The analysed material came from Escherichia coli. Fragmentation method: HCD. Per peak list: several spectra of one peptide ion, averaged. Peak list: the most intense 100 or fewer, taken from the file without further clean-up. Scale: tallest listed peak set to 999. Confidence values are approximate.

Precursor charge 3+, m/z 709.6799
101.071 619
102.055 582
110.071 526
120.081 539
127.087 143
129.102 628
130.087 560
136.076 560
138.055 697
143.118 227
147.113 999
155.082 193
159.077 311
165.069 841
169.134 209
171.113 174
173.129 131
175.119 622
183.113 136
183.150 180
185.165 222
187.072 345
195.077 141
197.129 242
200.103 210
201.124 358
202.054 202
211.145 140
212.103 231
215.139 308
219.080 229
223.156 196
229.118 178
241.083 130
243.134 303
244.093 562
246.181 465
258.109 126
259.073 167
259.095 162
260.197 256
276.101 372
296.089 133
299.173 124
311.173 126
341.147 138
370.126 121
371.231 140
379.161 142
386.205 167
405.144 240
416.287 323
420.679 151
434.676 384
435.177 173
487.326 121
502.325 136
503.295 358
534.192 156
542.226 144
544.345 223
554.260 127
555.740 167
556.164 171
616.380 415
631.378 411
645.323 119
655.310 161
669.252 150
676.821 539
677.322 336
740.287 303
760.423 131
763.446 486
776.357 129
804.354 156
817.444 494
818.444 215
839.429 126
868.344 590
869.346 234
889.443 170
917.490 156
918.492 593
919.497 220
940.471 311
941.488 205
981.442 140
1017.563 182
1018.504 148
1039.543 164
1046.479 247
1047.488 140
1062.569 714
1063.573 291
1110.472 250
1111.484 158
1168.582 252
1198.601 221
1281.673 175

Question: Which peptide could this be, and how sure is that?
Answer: M[+15.9949]QEEIAQLEVTGESGAGLVK, carrying a sodium ion in place of a proton (+21.982 Da) at an undetermined site [near certain]

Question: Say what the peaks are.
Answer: imm Q = 101.071; imm E = 102.055; y1-H2O+ = 129.102; y1-NH3+ = 130.087; y1+ = 147.113; b2-CH4SO+ = 212.103; y2+ = 246.181; b2-NH3+ = 259.073; b2+ = 276.101; int(GAGL) = 299.173; b3-CH4SO+ = 341.147; b3+ = 405.144; y4+ = 416.287; y5+ = 487.326; y6+ = 544.345; b4+ = 556.164; y7+ = 631.378; b5+ = 669.252; b6+ = 740.287; y8+ = 760.423; b7-CH4SO+ = 804.354; y9+ = 817.444; y9+ 13C = 818.444; b7+ = 868.344; b7+ 13C = 869.346; y10+ = 918.492; y10+ 13C = 919.497; b8+ = 981.442; y11+ = 1017.563; b9-CH4SO+ = 1046.479; b9-CH4SO+ 13C = 1047.488; b9+ = 1110.472; b9+ 13C = 1111.484